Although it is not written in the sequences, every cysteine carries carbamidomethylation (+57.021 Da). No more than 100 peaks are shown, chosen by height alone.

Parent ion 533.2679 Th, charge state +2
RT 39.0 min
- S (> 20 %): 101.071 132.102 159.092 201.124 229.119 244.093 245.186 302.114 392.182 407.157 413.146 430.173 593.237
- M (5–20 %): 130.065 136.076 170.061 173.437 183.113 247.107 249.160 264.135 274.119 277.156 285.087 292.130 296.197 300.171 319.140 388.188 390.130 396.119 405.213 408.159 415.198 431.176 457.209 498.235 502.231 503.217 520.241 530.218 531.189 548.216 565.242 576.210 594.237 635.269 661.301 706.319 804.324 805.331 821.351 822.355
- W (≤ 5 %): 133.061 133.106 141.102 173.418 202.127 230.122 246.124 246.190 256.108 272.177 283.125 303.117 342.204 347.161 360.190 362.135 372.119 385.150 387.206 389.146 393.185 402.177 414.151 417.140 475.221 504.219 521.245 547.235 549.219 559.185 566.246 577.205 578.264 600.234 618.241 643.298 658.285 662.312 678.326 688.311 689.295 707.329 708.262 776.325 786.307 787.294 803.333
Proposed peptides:
* WDQYLDLL [99%]
PTMs: none
Matched intensity: 71%
Cleavages seen: 6 of 7
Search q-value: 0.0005
Neutral mass: 1064.521 Da
Assignments: 132.102 (y1), 430.173 (b3), 201.124 (internal LD-CO), 159.092 (imm W), 593.237 (b4), 229.119 (internal LD), 244.093 (internal DQ), 245.186 (y2), 302.114 (b2), 407.157 (internal DQY), 101.071 (imm Q), 413.146 (b3-NH3), 392.182 (internal YLD), 520.241 (internal DQYL), 576.210 (b4-NH3), 565.242 (a4), 804.324 (b6-NH3), 821.351 (b6), 136.076 (imm Y), 292.130 (internal QY), 264.135 (internal QY-CO), 594.237 (b4+i), 431.176 (b3+i), 706.319 (b5), 405.213 (internal QYL), 249.160 (internal YL-CO), 277.156 (internal YL), 274.119 (a2), 805.331 (b6-NH3+i), 822.355 (b6+i), 408.159 (internal DQY+i), 678.326 (a5), 689.295 (b5-NH3), 342.204 (y3-H2O), 402.177 (a3), 803.333 (b6-H2O), 133.106 (y1+i), 566.246 (a4+i), 707.329 (b5+i), 414.151 (b3-NH3+i), 521.245 (internal DQYL+i), 303.117 (b2+i), 688.311 (b5-H2O), 393.185 (internal YLD+i), 202.127 (internal LD-CO+i), 246.190 (y2+i), 230.122 (internal LD+i)

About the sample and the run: This one is from Arabidopsis thaliana. Sample conditions: strain: T87 cell line; material: cultured cells; genotype: stably expressing 3xFLAG-10xHis-NRPE1 and GFP; extract: anti-FLAG affinity purified Pol V complex; medium: JPL3 medium. The protein sample was treated with trypsin for digestion. The peptide ions were fragmented by HCD; the mass spectrometer was Q Exactive.